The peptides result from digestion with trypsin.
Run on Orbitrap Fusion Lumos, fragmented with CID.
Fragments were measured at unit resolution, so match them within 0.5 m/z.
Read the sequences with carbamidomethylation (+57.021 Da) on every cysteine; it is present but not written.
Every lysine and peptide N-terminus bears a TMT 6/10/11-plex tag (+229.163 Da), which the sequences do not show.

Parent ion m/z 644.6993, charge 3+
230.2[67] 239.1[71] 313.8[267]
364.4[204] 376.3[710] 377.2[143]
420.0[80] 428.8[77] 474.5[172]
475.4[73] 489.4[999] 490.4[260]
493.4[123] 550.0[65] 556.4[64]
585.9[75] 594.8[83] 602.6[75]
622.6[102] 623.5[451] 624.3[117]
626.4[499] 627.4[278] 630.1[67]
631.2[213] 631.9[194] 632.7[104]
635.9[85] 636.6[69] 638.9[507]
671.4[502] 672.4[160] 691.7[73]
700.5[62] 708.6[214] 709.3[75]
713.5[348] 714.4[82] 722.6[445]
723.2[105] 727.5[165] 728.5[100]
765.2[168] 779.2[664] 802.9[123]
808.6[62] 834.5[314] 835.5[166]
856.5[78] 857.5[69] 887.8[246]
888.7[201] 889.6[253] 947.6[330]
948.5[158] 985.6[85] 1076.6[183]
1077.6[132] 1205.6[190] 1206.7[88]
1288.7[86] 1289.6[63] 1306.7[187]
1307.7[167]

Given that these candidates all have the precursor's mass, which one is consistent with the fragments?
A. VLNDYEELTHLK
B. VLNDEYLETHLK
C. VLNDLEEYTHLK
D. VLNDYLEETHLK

VLNDYLEETHLK (D). Match counts for b and y ions: 16 for A, 17 for B, 14 for C and 22 for D.

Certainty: high
Explained peaks: 313.8 = y_3^2; 364.4 = y_4^2; 376.3 = y_1; 377.2 = y_1 M+1; 428.8 = y_5^2; 474.5 = b_6^2; 489.4 = y_2; 490.4 = y_2 M+1; 493.4 = y_6^2; 550.0 = y_7^2; 556.4 = b_3; 626.4 = y_3; 631.2 = y_8^2; 638.9 = prec-H2O^3; 671.4 = b_4; 672.4 = b_4 M+1; 713.5 = b_10-H2O^2; 722.6 = b_10^2; 727.5 = y_4; 728.5 = y_4 M+1; 779.2 = b_11^2; 802.9 = y_11^2; 834.5 = b_5; 835.5 = b_5 M+1; 856.5 = y_5; 947.6 = b_6; 948.5 = b_6 M+1; 985.6 = y_6; 1076.6 = b_7; 1077.6 = b_7 M+1; 1205.6 = b_8; 1206.7 = b_8 M+1; 1288.7 = b_9-H2O; 1306.7 = b_9; 1307.7 = b_9 M+1